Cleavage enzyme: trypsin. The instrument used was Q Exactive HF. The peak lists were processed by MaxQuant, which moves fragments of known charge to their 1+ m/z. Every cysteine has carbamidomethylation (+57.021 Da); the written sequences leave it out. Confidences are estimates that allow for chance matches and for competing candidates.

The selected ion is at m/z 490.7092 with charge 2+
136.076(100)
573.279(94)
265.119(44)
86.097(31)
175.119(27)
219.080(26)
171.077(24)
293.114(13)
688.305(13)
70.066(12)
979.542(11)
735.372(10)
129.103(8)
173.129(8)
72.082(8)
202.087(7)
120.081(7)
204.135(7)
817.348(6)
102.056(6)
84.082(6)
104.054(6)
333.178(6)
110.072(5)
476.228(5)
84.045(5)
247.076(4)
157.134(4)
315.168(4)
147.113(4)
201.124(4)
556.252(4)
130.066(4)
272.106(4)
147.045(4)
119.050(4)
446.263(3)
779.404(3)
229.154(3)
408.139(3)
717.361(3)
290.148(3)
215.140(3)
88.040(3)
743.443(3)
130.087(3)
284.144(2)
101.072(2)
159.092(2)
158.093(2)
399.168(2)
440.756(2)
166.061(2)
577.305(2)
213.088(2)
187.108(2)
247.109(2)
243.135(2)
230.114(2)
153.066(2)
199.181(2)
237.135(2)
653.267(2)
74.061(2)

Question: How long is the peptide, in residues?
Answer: Length: 7 residues.

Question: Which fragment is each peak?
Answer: y1 +R = 175.119, y2 +D = 290.148, y3 +W = 476.228, y4 +P = 573.279, y5 +D = 688.305, y6 +E = 817.348, b2 +YE = 293.114, b3 +D = 408.139, y1-17 = 158.093, y4-17 = 556.252, a2 = 265.119, internal-DP = 213.088, internal-DPW = 399.168, imm(P) = 70.066, imm(E-18) = 84.045, imm(D) = 88.040, imm(E) = 102.056, imm(Y) = 136.076, imm(W) = 159.092

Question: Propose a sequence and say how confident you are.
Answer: YEDPWDR 99%

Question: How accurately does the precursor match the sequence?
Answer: Error in ppm: +0.3 (calculated m/z 490.7091).

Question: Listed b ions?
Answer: b2 and b3.